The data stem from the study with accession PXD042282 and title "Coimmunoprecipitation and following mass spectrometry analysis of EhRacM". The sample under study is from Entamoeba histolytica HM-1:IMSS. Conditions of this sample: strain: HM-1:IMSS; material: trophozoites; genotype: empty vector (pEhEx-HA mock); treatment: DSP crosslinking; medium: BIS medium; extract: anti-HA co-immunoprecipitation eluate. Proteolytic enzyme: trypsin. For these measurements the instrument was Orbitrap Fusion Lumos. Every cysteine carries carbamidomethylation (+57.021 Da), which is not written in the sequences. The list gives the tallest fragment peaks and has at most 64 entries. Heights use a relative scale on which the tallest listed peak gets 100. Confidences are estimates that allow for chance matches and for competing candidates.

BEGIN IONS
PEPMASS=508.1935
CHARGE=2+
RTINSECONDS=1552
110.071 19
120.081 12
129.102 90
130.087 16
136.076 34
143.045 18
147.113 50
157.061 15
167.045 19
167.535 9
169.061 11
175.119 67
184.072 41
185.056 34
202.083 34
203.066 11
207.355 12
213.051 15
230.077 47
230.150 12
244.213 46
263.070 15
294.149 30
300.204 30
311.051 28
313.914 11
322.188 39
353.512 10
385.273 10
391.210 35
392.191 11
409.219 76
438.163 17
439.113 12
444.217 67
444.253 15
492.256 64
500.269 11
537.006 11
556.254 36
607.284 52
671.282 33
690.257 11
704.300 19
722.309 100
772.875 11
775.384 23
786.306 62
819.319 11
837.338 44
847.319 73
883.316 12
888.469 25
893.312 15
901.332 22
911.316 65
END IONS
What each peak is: 120.081 Imm-F, 175.119 y1+, 202.083 a2+, 213.051 b2-NH3+, 230.077 b2+, 322.188 y2+, 391.210 y3-H2O+, 392.191 y3-NH3+, 409.219 y3+, 492.256 y4-CH4SO+, 556.254 y4+, 607.284 y5-CH4SO+, 671.282 y5+, 722.309 y6-CH4SO+, 786.306 y6+, 837.338 y7-CH4SO+, 901.332 y7+
Sequence: NDDDM(ox)SFR, probability 99%
Modified residues: oxidation on M5; Chemical formula: C39H58N12O18S; Calculated monoisotopic mass: 1014.3713 Da; Precursor mass error: +1.2 ppm; Bonds covered: 7 of 7; Protein match: Ras family protein (EHI_152210, C4LSQ9); Location: 135-142; Measured neutral mass: 1014.372 Da; Stretches of unproven order: none